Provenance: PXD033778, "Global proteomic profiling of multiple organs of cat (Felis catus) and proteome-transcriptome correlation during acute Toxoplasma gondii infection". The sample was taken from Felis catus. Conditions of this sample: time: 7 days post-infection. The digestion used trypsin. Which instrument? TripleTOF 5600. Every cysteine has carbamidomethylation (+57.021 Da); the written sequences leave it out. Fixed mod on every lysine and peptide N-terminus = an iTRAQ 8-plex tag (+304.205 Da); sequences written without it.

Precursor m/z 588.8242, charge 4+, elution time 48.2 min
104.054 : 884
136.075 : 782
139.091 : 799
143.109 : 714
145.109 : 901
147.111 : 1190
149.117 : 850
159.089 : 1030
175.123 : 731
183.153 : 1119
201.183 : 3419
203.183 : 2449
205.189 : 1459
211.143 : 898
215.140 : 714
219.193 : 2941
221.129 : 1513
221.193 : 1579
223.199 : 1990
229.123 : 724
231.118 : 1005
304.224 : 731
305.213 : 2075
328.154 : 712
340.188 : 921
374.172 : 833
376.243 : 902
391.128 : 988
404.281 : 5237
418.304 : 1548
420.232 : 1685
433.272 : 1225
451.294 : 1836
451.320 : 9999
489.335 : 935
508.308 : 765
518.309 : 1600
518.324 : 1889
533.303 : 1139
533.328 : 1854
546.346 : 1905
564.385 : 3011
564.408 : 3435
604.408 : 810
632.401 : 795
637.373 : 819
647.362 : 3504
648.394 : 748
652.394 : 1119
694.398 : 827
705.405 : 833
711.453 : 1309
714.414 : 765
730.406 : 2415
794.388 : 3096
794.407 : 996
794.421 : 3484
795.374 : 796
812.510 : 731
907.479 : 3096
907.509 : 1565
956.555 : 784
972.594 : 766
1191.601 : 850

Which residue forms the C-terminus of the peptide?
K, lysine.

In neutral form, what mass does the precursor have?
Neutral mass: 2351.268 Da; formula: (m/z − 1.00728) × 4.

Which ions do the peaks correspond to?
[(451.320, "y1 +K"), (564.408, "y2 +L"), (812.510, "y4 +TF"), (404.281, "b1 +V"), (518.324, "b2 +N"), (647.362, "b3 +E"), (794.407, "b4 +M[Oxidation]"), (907.479, "b5 +I"), (714.414, "y11-H2O^2"), (730.406, "b4-CH4SO"), (391.128, "internal NEM[Oxidation]"), (104.054, "imm M"), (305.213, "whole tag")]

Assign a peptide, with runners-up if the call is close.
VNEM[Oxidation]IIGGGMAFTFLK
Confidence in the match: 98%